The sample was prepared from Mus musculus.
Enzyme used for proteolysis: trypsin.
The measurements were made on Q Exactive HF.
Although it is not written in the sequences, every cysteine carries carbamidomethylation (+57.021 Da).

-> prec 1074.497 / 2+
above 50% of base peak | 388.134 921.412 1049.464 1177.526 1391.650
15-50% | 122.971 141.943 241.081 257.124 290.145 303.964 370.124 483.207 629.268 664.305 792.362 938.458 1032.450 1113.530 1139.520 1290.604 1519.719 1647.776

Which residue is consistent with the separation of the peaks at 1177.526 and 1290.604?
Gap: 113.078 | Match: leucine or isoleucine (L/I) | Residue mass: 113.084

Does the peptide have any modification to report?
Yes, oxidation on M14.

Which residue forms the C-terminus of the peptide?
Arginine [R].

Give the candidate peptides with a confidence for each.
EEELQQTLQQEQNM(+15.99)LDR, 99%

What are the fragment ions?
  290.145 y2 +DR
  664.305 y5 +NM(+15.99)L
  792.362 y6 +Q
  921.412 y7 +E
  1049.464 y8 +Q
  1177.526 y9 +Q
  1290.604 y10 +L
  1391.650 y11 +T
  1519.719 y12 +Q
  1647.776 y13 +Q
  388.134 b3 +EEE
  629.268 b5 +LQ
  1032.450 y8-NH3
  1113.530 y9-CH4SO
  241.081 b2-H2O
  370.124 b3-H2O
  483.207 b4-H2O
  257.124 QQ internal